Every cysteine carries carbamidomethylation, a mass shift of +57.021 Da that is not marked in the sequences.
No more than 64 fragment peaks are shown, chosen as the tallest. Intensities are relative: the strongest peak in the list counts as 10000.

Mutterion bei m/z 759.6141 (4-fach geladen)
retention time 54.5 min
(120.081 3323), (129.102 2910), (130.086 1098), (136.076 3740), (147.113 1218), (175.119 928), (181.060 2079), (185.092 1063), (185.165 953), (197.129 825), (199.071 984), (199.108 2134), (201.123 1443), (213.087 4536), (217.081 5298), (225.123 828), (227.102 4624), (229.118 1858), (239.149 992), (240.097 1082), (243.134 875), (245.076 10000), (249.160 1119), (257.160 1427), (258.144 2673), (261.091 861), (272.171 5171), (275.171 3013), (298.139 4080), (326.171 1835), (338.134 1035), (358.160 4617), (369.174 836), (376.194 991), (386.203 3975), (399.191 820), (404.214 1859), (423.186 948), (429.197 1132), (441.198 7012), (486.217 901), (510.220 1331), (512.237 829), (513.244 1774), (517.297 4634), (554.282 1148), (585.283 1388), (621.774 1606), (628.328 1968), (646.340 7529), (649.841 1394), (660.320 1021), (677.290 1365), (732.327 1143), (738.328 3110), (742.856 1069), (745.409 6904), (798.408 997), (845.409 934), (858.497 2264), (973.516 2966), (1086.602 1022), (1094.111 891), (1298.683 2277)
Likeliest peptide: DELAGVM(ox)IFSTMEPEAPDLDLVEIEQK
Certainty: strong, 95%
PTMs: oxidation on M7; Chemical formula: C132H211N29O48S2; Monoisotopic mass: 3034.4403 Da; Bond coverage: 18 of 26; From protein: Sorting nexin-9 (SNX9, Q9Y5X1); Position in protein: 372-398; Measured neutral mass: 3034.427 Da; Order not fixed by the main ion series: D1-E2, F9-E13, P14-A16, P17-D18
What each peak is: 147.11 [y1 +K]; 275.17 [y2 +Q]; 404.21 [y3 +E]; 517.30 [y4 +I]; 646.34 [y5 +E]; 745.41 [y6 +V]; 858.50 [y7 +L]; 973.52 [y8 +D]; 1086.60 [y9 +L]; 1298.68 [y11 +PD]; 649.84 [y11++]; 798.41 [y14++ +PEA]; 245.08 [b2 +DE]; 358.16 [b3 +L]; 429.20 [b4 +A]; 486.22 [b5 +G]; 585.28 [b6 +V]; 732.33 [b7 +M(ox)]; 845.41 [b8 +I]; 129.10 [y1-H2O]; 130.09 [y1-NH3]; 257.16 [y2-H2O]; 258.14 [y2-NH3]; 386.20 [y3-H2O]; 628.33 [y5-H2O]; 217.08 [a2]; 185.09 [PD-CO internal]; 199.11 [EP-CO internal]; 201.12 [DL-CO internal]; 213.09 [PD internal]; 225.12 [EL-H2O internal]; 227.10 [EP internal]; 229.12 [DL internal]; 243.13 [EL internal]; 261.09 [ME internal]; 298.14 [PEA internal]; 326.17 [PDL internal]; 441.20 [PDLD internal]; 510.22 [PEAPD internal]; 554.28 [PDLDL internal]; 120.08 [immonium F]

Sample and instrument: Species: Homo sapiens. The sample was digested using trypsin. Peptides were fragmented with HCD.